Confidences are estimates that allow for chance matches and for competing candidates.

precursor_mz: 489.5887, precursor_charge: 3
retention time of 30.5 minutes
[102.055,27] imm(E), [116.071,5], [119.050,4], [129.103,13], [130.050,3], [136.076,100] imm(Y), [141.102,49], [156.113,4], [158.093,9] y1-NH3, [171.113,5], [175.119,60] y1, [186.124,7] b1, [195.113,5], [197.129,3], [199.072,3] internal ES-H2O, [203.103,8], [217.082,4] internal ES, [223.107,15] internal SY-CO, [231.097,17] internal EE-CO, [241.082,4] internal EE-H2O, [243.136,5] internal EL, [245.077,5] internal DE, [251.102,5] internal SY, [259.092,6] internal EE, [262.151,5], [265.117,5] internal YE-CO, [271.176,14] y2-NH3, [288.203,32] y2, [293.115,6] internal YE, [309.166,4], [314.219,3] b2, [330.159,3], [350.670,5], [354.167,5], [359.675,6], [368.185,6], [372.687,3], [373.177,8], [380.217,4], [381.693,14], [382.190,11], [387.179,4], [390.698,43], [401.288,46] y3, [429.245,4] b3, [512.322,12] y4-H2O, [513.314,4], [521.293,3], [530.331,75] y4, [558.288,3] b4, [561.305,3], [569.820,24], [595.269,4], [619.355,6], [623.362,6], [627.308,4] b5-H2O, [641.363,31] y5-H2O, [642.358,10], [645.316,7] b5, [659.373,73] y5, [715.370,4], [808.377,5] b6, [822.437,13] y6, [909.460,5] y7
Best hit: (cam)-KKDESYEELLR
Match confidence: very likely
Not ruled out: nothing close
Theoretical neutral mass: 1465.7413 Da; Error: +2.0 ppm; Matched intensity: 68%; Cleavages seen: 10 of 10; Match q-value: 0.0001

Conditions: Derived from Sus scrofa domesticus. Digestion of the proteins employed trypsin. Which instrument and fragmentation? Q Exactive HF and HCD.